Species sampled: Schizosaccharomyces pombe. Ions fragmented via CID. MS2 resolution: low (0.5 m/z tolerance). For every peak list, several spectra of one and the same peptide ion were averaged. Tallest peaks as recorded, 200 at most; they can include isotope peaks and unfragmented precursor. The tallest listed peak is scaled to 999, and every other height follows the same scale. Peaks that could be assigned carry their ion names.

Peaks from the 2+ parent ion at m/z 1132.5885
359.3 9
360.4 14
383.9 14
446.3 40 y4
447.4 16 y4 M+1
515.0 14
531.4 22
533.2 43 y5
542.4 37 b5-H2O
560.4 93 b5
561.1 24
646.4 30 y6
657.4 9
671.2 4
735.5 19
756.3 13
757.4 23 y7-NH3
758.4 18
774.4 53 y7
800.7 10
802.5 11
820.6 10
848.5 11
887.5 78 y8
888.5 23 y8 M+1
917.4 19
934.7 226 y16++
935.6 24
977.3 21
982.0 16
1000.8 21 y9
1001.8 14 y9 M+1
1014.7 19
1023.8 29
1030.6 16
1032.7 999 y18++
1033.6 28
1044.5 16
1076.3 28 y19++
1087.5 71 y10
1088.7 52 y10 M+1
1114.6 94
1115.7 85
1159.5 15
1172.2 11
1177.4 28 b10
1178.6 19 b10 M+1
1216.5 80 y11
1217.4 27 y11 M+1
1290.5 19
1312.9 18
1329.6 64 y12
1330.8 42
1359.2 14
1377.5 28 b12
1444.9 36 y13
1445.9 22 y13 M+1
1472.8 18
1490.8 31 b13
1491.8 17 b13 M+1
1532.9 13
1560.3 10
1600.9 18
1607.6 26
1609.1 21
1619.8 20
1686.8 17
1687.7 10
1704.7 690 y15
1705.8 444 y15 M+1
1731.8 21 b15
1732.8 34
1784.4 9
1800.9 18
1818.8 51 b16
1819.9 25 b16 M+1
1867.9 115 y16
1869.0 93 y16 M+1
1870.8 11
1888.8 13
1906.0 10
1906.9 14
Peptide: LSPVYPYDLESIIQLSSPDK [high, 99%]
Modifications: none | Monoisotopic mass: 2263.1624 Da | Intensity explained: 79% | Backbone bonds with an ion: 14 of 19 | Protein match: Translation initiation factor eIF2B subunit beta (tif222, Q9UT76) | Order not shown by the fragments: P3-V4, P6-Y7, S17-K20